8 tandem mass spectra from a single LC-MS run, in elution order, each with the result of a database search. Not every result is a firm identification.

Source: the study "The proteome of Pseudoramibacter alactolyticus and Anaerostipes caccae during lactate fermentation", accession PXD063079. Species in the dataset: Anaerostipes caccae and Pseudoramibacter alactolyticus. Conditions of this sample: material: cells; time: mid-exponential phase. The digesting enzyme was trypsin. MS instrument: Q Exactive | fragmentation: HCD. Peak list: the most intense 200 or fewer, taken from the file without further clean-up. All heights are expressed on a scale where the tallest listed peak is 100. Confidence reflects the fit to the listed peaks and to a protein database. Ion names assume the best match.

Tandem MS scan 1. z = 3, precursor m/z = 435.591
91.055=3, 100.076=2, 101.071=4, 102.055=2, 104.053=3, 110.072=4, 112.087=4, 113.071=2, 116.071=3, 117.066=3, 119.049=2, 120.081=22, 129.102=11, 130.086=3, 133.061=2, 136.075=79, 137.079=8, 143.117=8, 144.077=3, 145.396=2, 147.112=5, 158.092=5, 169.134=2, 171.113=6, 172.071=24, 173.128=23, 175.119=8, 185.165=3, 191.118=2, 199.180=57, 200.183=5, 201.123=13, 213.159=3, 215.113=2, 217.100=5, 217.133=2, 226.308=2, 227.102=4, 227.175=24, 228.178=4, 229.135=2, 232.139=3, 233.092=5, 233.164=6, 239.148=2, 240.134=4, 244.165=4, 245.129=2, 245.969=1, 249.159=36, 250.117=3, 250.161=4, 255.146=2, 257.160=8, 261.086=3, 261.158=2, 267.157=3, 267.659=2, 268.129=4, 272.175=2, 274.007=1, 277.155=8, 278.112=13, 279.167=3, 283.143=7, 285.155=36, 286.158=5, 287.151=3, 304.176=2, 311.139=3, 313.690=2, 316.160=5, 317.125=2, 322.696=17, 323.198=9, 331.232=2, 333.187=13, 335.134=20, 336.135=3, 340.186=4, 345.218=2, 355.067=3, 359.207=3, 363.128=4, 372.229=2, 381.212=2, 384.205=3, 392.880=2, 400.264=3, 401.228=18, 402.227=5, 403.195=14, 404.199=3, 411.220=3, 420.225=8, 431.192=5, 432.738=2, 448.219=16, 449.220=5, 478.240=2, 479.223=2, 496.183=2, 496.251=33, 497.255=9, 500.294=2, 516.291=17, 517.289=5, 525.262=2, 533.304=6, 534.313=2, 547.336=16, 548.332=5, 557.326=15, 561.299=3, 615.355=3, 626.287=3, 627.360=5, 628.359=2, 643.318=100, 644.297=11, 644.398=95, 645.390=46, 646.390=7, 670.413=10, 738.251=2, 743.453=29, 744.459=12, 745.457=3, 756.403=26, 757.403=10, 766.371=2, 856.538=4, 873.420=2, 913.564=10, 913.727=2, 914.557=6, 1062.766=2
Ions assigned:
644.398  y5
136.075  immonium Y
249.159  a2
285.155  int(NGI)
743.453  y6
120.081  immonium F
335.134  int(YNG)
401.228  int(PFR)
322.696  y5(2+)
547.336  y4
448.219  b4
744.459  y6 isotope
129.102  y1-H2O
913.564  y8
323.198  y5(2+) isotope
277.155  b2
137.079  immonium Y isotope
420.225  a4
533.304  a5
286.158  int(NGI) isotope
147.112  y1
449.220  b4 isotope
431.192  b4-NH3
627.360  y5-NH3
112.087  immonium R-NH3
250.161  a2 isotope
244.165  y2
856.538  y7
561.299  b5
336.135  int(YNG) isotope
400.264  y3
130.086  y1-NH3
745.457  y6 2nd isotope
628.359  y5-NH3 isotope
500.294  int(VPFR)
372.229  y6(2+)
Candidate peptides:
  IYNGIVPFRPK as its M+1 isotope, probability 0.99
PTMs: none; Elemental formula: C63H98N16O14; From protein: Butyryl-CoA:acetate CoA-transferase (HMP0721_2252, E6MJR7); Location: 55-65; Taxon: Pseudoramibacter alactolyticus; Neutral mass: 1303.751 Da (M+1 peak)

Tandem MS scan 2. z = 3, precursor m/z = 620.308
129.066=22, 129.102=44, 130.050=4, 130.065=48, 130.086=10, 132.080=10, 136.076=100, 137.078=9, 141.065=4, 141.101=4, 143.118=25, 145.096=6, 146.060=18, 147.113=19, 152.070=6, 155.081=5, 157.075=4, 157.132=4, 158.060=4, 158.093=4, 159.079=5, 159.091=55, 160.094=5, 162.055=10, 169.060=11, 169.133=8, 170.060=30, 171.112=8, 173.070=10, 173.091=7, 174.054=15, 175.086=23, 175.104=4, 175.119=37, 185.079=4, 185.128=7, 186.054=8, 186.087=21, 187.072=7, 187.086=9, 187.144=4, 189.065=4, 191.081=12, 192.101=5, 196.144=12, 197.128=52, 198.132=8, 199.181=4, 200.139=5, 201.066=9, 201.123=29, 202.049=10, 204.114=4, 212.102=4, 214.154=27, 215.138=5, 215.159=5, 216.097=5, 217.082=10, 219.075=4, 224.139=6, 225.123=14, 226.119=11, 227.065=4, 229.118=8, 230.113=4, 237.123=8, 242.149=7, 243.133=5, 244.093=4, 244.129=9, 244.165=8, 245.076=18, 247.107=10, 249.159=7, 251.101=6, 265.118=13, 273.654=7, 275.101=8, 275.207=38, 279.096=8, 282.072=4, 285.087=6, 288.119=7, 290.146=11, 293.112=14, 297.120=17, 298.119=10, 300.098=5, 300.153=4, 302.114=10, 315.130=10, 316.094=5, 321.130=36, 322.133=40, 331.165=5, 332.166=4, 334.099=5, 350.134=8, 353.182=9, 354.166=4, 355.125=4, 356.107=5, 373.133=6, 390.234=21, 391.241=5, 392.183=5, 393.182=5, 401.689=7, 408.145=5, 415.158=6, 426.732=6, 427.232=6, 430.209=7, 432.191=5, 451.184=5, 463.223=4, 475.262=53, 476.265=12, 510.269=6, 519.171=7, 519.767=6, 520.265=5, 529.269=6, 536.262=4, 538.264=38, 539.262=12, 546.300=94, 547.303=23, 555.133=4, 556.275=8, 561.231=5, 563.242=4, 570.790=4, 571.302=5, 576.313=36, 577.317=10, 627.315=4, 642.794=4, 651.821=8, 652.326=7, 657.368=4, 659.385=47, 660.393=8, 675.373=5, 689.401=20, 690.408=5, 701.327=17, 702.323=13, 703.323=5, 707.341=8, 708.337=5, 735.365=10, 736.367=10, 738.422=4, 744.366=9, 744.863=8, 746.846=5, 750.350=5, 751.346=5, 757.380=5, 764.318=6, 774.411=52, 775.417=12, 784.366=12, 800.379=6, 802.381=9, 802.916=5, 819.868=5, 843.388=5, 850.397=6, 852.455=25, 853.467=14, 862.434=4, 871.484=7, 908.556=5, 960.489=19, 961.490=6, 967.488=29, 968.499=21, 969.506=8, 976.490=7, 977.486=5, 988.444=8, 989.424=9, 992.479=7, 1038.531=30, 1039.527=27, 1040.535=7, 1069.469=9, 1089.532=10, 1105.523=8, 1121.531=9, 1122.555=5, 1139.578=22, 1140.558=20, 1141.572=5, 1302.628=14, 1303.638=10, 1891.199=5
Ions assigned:
136.076  immonium Y
159.091  immonium W
129.102  y1-H2O
275.207  y2
538.264  b5-H2O
576.313  y4
1038.531  y8
967.488  y7
1039.527  y8 isotope
214.154  a2
852.455  y6
1139.578  y9
390.234  y3
968.499  y7 isotope
689.401  y5
147.113  y1
701.327  b6-H2O
297.120  int(EGQ-H2O)
225.123  b2-NH3
1302.628  y10
702.323  b6-H2O isotope
735.365  y12-H2O(2+)
577.317  y4 isotope
315.130  int(EGQ)
1303.638  y10 isotope
130.086  y1-NH3
137.078  immonium Y isotope
744.366  y12(2+)
353.182  b3-H2O
989.424  b9-NH3
802.381  b7-H2O
651.821  y10(2+)
969.506  y7 2nd isotope
744.863  y12(2+) isotope
556.275  b5
350.134  int(ADY)
707.341  y11-NH3(2+)
988.444  b9-H2O
1040.535  y8 2nd isotope
288.119  int(TAD)
430.209  int(WDK)
652.326  y10(2+) isotope
242.149  b2
519.767  y8(2+)
427.232  y6(2+) isotope
426.732  y6(2+)
800.379  y13-NH3(2+)
224.139  b2-H2O
160.094  immonium W isotope
703.323  b6-H2O 2nd isotope
1122.555  y9-NH3
690.408  y5 isotope
520.265  y8(2+) isotope
392.183  int(DYL)
215.159  a2 isotope
391.241  y3 isotope
451.184  int(YTAD)
354.166  b3-NH3
300.153  int(IEG)
Candidate peptides:
  QIEGQYTADYLWDKK as its M+1 isotope, probability 0.99
PTMs: none; Elemental formula: C85H124N20O27; From protein: fructose-bisphosphate aldolase (HMP0721_2278, E6MJU3); Location: 81-95; Taxon: Pseudoramibacter alactolyticus; Neutral mass: 1857.902 Da (M+1 peak)

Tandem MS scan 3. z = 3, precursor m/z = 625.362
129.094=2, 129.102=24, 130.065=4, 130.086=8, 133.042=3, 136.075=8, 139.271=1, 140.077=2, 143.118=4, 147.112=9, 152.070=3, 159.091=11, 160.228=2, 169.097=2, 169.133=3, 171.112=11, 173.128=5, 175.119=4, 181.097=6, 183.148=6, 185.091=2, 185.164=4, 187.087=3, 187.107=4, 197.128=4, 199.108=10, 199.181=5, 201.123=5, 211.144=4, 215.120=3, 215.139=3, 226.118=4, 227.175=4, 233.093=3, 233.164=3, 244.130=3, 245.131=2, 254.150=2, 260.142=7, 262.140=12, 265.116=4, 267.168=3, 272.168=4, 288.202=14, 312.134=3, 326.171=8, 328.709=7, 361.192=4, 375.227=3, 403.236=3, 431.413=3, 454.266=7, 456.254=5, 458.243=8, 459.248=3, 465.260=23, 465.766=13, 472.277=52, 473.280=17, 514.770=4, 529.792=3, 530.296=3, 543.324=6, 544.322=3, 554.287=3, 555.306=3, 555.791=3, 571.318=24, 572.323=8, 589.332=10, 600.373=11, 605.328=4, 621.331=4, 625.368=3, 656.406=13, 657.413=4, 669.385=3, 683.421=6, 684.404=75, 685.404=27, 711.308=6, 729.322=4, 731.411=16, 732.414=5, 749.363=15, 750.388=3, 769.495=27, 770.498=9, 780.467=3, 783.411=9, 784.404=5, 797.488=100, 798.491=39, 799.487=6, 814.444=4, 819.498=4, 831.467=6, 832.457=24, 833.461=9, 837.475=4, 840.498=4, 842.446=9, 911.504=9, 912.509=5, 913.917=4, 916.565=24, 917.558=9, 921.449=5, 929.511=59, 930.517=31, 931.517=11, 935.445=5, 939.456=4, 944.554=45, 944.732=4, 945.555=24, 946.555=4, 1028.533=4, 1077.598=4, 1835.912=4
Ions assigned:
797.488  b7
684.404  b6
929.511  y8
472.277  y4
944.554  b8
798.491  b7 isotope
930.517  y8 isotope
769.495  a7
685.404  b6 isotope
571.318  b5
129.102  y1-H2O
916.565  a8
945.555  b8 isotope
832.457  y7
465.260  y8(2+)
473.280  y4 isotope
731.411  y6
656.406  a6
465.766  y8(2+) isotope
262.140  y2
600.373  y5
931.517  y8 2nd isotope
171.112  int(PT-CO)
199.108  int(PT)
911.504  y8-H2O
770.498  a7 isotope
833.461  y7 isotope
147.112  y1
458.243  int(PTMK)
130.086  y1-NH3
326.171  int(PID)
572.323  b5 isotope
454.266  y4-H2O
260.142  int(MK)
181.097  int(PT-H2O)
183.148  int(PI-CO)
543.324  a5
799.487  b7 2nd isotope
732.414  y6 isotope
456.254  y8-H2O(2+)
173.128  a2
199.181  int(IL-CO)
912.509  y8-H2O isotope
201.123  b2
227.175  int(IL)
946.555  b8 2nd isotope
657.413  a6 isotope
814.444  y7-H2O
211.144  int(PI)
361.192  int(TMK)
459.248  int(PTMK) isotope
529.792  y9-H2O(2+)
530.296  y9-H2O(2+) isotope
375.227  y3
244.130  y2-H2O
780.467  b7-NH3
554.287  b5-NH3
233.093  int(TM)
Candidate peptides:
  SIRDVILFPTMKPIDK as its M+1 isotope, probability 0.99
PTMs: none; Elemental formula: C86H145N21O23S; From protein: Lysine--tRNA ligase (lysS, E6MJB6); Location: 476-491; Taxon: Pseudoramibacter alactolyticus; Neutral mass: 1873.064 Da (M+1 peak)

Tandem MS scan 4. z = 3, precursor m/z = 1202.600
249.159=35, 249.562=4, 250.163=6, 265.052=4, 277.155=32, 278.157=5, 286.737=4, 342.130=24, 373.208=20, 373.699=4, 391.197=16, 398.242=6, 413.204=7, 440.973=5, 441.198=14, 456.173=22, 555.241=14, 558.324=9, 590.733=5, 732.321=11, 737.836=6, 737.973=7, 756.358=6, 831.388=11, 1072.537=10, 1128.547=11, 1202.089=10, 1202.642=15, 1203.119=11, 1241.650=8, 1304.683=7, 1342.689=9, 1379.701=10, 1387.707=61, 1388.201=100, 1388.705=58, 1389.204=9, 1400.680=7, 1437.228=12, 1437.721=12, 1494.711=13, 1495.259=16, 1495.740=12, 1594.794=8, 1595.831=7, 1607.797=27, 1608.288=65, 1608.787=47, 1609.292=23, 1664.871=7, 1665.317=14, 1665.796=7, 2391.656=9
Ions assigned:
1388.201  y24(2+) isotope
1608.288  b28-NH3(2+)
1387.707  y24(2+)
1388.705  y24(2+) 2nd isotope
1608.787  b28-NH3(2+) isotope
249.159  a2
277.155  b2
1607.797  y28(2+)
342.130  int(PED)
1609.292  b28-NH3(2+) 2nd isotope
456.173  int(NPED)
373.208  y3
391.197  b3
1665.317  b29(2+)
441.198  int(PEDV)
1437.228  y25(2+)
1437.721  y25(2+) isotope
732.321  b6
831.388  b7
1389.204  y24(2+) 3rd isotope
558.324  y5
1342.689  y12
1241.650  y11
250.163  a2 isotope
278.157  b2 isotope
Candidate peptides:
  YLNPEDVPAEEVEHEREILTIQAQNEGKPEK as its M+1 isotope, probability 0.90
PTMs: none; Elemental formula: C156H246N42O56; From protein: Elongation factor Ts (tsf, E6MFE2); Location: 108-138; Taxon: Pseudoramibacter alactolyticus; Neutral mass: 3604.778 Da (M+1 peak)

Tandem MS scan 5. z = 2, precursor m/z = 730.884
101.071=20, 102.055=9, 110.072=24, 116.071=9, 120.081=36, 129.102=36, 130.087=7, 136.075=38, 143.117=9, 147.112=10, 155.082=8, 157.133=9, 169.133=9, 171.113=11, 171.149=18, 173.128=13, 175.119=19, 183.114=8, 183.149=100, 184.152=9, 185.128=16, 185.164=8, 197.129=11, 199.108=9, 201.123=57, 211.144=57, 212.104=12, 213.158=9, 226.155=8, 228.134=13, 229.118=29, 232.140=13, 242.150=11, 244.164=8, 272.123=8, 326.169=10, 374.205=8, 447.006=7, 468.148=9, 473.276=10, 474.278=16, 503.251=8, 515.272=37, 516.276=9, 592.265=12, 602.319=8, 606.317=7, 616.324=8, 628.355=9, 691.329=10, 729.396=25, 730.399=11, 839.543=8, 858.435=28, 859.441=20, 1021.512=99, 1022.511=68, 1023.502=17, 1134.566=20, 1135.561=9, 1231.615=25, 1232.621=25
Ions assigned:
1021.512  y8
1022.511  y8 isotope
201.123  a2
136.075  immonium Y
515.272  y4
229.118  b2
858.435  y7
859.441  y7 isotope
175.119  y1
326.169  b3
102.055  immonium E
516.276  y4 isotope
628.355  y5
616.324  y10(2+)
374.205  int(PIY)
503.251  int(EPIY)
602.319  b5
Candidate peptides:
  VEPIYETLPGWR as its M+1 isotope, probability 0.99
PTMs: none; Elemental formula: C69H102N16O19; From protein: Adenylosuccinate synthetase (purA, E6MJV0); Location: 381-392; Taxon: Pseudoramibacter alactolyticus; Neutral mass: 1459.753 Da (M+1 peak)

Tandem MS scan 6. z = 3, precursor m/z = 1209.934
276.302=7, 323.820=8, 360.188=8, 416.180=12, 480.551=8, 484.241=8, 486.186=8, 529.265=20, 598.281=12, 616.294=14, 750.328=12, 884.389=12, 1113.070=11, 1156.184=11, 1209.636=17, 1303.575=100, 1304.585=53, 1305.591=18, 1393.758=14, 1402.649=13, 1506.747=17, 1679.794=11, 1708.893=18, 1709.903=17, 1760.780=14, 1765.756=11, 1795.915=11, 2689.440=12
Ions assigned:
1303.575  y14
1304.585  y14 isotope
529.265  b5
1305.591  y14 2nd isotope
1760.780  y19
616.294  b6
1402.649  y15
750.328  y7
598.281  b6-H2O
416.180  b4
1113.070  b21(2+)
Candidate peptides:
  SVDNLSPEDLQALKDKIAASEVPGDAAAANTDSDAK as its M+1 isotope, probability 0.60
Neutral mass: 3626.780 Da (M+1 peak)

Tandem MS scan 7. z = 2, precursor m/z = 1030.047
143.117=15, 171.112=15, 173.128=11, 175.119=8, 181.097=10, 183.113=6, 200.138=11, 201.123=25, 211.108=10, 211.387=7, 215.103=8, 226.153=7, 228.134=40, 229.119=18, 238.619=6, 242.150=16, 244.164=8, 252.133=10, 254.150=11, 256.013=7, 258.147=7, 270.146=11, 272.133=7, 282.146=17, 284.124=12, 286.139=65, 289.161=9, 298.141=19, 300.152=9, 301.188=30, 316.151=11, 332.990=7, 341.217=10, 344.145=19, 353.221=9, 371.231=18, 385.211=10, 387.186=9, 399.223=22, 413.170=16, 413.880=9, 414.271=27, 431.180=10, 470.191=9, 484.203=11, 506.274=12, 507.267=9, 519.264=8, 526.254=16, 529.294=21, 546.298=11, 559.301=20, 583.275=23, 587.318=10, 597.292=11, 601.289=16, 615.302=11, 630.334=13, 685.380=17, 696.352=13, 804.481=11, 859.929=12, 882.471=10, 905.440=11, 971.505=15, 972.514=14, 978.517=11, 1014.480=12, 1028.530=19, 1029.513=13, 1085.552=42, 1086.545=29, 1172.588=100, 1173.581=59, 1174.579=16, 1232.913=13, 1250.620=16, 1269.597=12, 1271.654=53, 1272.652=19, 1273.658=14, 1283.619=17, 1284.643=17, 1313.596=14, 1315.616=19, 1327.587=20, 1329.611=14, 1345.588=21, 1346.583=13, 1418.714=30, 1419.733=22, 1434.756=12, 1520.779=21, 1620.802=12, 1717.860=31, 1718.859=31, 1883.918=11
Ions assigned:
1172.588  y13
1173.581  y13 isotope
1271.654  y14
1085.552  y12
228.134  b2
1717.860  y18
1718.859  y18 isotope
1418.714  y15
559.301  y6
1272.652  y14 isotope
1174.579  y13 2nd isotope
242.150  int(LAG)
971.505  y10
972.514  y10 isotope
1273.658  y14 2nd isotope
630.334  y7
1620.802  y17
200.138  a2
211.108  b2-NH3
341.217  b3
289.161  y3
175.119  y1
272.133  y3-NH3
Candidate peptides:
  LNLPTTFVSGGPMLAGNVGGR as its M+1 isotope, probability 0.99
PTMs: none; Elemental formula: C90H148N26O27S; From protein: Dihydroxy-acid dehydratase (ilvD, E6MG97); Location: 128-148; Taxon: Pseudoramibacter alactolyticus; Neutral mass: 2058.079 Da (M+1 peak)

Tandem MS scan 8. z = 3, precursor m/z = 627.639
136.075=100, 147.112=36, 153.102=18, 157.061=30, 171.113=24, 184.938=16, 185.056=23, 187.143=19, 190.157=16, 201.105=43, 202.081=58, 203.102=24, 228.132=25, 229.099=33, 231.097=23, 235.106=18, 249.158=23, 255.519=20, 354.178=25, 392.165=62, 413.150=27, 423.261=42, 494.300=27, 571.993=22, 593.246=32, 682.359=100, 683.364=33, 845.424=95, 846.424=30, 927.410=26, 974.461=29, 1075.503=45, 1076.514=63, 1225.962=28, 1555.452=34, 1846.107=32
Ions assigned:
682.359  y6
136.075  immonium Y
845.424  y7
1076.514  y9 isotope
392.165  int(PMY)
202.081  b2
1075.503  y9
201.105  int(PM-CO)
423.261  y3
147.112  y1
683.364  y6 isotope
229.099  int(PM)
593.246  b5
846.424  y7 isotope
974.461  y8
494.300  y4
413.150  b4-NH3
203.102  int(TE-CO)
231.097  int(TE)
185.056  b2-NH3
235.106  int(AY)
Candidate peptides:
  SNPMYIVTEYGMAYLK as its M+1 isotope, probability 0.99
PTMs: none; Elemental formula: C86H130N18O25S2; From protein: Butyryl-CoA:acetate CoA-transferase (HMP0721_2252, E6MJR7); Location: 392-407; Taxon: Pseudoramibacter alactolyticus; Neutral mass: 1879.895 Da (M+1 peak)